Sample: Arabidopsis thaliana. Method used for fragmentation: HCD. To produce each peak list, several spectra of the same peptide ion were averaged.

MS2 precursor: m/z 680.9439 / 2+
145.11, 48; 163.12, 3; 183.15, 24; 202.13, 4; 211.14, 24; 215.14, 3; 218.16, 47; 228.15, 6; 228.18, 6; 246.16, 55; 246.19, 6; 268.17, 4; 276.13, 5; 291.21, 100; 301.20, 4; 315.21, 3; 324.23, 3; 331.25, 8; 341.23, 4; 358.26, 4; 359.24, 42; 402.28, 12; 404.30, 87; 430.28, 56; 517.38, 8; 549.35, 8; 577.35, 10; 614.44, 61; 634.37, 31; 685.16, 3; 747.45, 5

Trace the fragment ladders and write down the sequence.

The precursor ion (m/z 680.9439, charge 2+) has a neutral mass of 1359.873 Da.

y-ion series, C-terminus onward, starting at 19.018 (water plus a proton):
y1 291.21: +272.19 = K(+144.10)
y2 404.30: +113.09 = L/I
y3 517.38: +113.08 = L/I
y4 614.44: +97.06 = P
Step from the final y ion to the whole peptide (MH+): 746.44 = an open gap

Reading from the N-terminal end, the b series starts at a proton (1.007):
b1 246.16: +245.15 = T with the terminal +144.10
b2 359.24: +113.08 = L/I
b3 430.28: +71.04 = A
b4 577.35: +147.07 = F
b5 634.37: +57.02 = G
b6 747.45: +113.08 = L/I

Match = [+144.1021]-TLAFGIPIIK[+144.1021], mass (calc.) = 1359.873 Da. The steps do not tell L from I, so the letters chosen there are not shown by the ladders.

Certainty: very strong
Fragment ions: 291.21: y1, 404.30: y2, 614.44: y4, 430.28: b3, 246.16: b1, 145.11: whole tag, 218.16: a1, 359.24: b2, 634.37: b5, 211.14: int. IP, 183.15: int. IP-28, 402.28: a3, 577.35: b4, 549.35: a4, 517.38: y3, 331.25: a2, 276.13: int. AFG, 747.45: b6, 341.23: b2-18, 268.17: int. GIP, 324.23: int. IPI